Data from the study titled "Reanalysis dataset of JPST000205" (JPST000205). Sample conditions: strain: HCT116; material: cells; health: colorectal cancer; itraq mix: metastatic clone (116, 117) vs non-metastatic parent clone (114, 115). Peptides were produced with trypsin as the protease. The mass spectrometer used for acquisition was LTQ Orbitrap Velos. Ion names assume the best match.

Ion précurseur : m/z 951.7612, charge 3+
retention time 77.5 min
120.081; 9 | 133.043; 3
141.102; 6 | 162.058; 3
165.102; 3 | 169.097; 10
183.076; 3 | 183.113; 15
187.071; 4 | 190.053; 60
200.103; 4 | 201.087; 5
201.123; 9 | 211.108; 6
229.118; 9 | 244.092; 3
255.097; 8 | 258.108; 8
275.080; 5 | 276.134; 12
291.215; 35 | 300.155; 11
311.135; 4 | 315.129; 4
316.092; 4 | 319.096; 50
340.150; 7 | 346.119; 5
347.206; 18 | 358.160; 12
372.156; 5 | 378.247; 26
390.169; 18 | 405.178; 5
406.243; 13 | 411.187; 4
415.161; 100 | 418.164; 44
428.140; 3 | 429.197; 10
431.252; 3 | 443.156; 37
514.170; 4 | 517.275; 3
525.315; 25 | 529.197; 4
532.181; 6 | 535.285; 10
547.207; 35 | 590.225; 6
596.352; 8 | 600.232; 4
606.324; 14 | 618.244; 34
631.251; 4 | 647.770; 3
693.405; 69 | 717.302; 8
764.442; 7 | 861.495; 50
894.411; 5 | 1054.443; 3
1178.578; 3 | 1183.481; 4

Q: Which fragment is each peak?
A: y1 at 291.22; y2 at 378.25; y3 at 525.32; y4 at 596.35; y5 at 693.41; y5(2+) at 347.21; y6 at 764.44; y7 at 861.50; y7(2+) at 431.25; y10 at 1178.58; b1 at 190.05; b2 at 319.10; b3 at 418.16; b4 at 547.21; b5 at 618.24; b2-64 at 255.10; b4-18 at 529.20; b5-18 at 600.23; a1 at 162.06; a3 at 390.17; internal PA-28 at 141.10; internal PA at 169.10; internal EA-18 at 183.08; internal GE at 187.07; internal AQ at 200.10; internal EA at 201.09; internal EV-28 at 201.12; internal EV-18 at 211.11; internal EV at 229.12; internal QD at 244.09; internal AGE at 258.11; internal C[+57.0215]GG at 275.08; internal VEA at 300.16; internal AQD at 315.13; internal EVE-18 at 340.15; internal C[+57.0215]GGA at 346.12; internal EVE at 358.16; internal EVEA at 429.20; imm F at 120.08; imm C(cam) at 133.04

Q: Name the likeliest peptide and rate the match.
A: [+42.0106]-M[+15.9949]EVEAVC[+57.0215]GGAGEVEAQDSDPAPAFSK[+144.1021] (0.99)

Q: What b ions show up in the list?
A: b1, b2, b3, b4 and b5.